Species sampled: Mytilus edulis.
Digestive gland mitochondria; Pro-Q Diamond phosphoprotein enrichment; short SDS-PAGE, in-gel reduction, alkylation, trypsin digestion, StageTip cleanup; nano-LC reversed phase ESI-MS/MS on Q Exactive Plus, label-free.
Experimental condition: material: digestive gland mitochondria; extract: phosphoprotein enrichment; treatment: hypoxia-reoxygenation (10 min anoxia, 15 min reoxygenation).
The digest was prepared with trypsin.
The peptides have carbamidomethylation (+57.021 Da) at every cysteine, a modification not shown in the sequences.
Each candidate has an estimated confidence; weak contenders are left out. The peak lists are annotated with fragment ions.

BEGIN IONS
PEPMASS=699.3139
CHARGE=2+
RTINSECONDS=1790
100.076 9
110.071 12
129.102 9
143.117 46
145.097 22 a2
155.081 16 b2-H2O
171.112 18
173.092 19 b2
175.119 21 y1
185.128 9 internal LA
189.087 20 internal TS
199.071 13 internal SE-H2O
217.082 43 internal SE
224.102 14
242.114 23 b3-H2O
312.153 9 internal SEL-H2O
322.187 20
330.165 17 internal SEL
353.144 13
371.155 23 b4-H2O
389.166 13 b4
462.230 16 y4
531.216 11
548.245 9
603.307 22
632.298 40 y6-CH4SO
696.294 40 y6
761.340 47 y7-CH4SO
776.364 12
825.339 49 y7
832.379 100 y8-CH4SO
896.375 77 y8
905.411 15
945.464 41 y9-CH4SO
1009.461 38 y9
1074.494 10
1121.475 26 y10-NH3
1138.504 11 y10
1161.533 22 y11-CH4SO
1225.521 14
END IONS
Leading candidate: ATSELAESM(+15.99)SAER 99%
Modified residues: oxidation on M9
Formula: C54H92N16O25S
Precursor mass error: -0.6 ppm
Intensity explained: 76%
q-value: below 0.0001